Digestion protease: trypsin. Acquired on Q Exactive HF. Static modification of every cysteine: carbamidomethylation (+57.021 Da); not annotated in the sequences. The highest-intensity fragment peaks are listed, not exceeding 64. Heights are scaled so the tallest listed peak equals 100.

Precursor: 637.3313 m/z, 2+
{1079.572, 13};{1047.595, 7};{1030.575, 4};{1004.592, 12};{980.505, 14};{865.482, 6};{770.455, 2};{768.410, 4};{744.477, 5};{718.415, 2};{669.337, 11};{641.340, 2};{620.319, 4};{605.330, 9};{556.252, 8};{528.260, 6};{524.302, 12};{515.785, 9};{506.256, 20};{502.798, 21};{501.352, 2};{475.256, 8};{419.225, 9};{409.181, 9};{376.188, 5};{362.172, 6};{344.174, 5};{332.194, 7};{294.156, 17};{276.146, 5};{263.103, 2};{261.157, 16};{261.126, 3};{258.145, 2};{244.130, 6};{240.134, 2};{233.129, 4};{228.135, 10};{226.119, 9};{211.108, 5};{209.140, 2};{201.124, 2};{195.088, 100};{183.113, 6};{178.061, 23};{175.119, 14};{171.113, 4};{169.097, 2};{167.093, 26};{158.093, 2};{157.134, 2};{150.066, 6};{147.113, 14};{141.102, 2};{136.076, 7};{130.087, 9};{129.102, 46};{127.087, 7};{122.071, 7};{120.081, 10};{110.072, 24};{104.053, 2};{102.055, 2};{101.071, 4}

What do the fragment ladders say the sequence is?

Precursor record: m/z 637.3313 | charge 2+ | neutral mass 1272.648 Da.

Starting from water plus a proton (19.018), the y series reads from the C-terminus:
y1 147.113: +128.095 = K
y2 261.157: +114.044 = N
y3 332.194: +71.037 = A
y4 419.225: +87.031 = S
y5 506.256: +87.031 = S
y6 605.330: +99.074 = V
y7 718.415: +113.085 = L/I
y8 865.482: +147.067 = F
y9 980.505: +115.023 = D
y10 1079.572: +99.067 = V
Gap from the last y ion to MH+: 194.08 = a gap that fits G + H (order open)

The b ladder begins at 1.007 (a proton) and is read from the N-terminus:
b2 195.088: +194.081 = a gap that fits G + H (order open)
b3 294.156: +99.068 = V
b4 409.181: +115.025 = D
b5 556.252: +147.071 = F
b6 669.337: +113.085 = L/I
b7 768.410: +99.073 = V

Partial sequence: <194.081>VDFLVSSANK. Leu and Ile weigh the same, so both are written L.

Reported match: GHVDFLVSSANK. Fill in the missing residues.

The gap of 194.081 is GH, calculated 194.080.
The whole peptide comes to 1272.646 Da, against 1272.648 measured.

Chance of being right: 99%
Peak labels: 110.07 -> immonium H, 120.08 -> immonium F, 129.10 -> y1-H2O, 130.09 -> y1-NH3, 147.11 -> y1, 167.09 -> a2, 195.09 -> b2, 244.13 -> y2-NH3, 261.16 -> y2, 263.10 -> internal-DF, 276.15 -> b3-H2O, 294.16 -> b3, 332.19 -> y3, 362.17 -> internal-VDF, 376.19 -> internal-DFL, 409.18 -> b4, 419.23 -> y4, 475.26 -> internal-VDFL, 506.26 -> y5, 528.26 -> a5, 556.25 -> b5, 605.33 -> y6, 641.34 -> a6, 669.34 -> b6, 718.42 -> y7, 768.41 -> b7, 865.48 -> y8, 980.51 -> y9, 1079.57 -> y10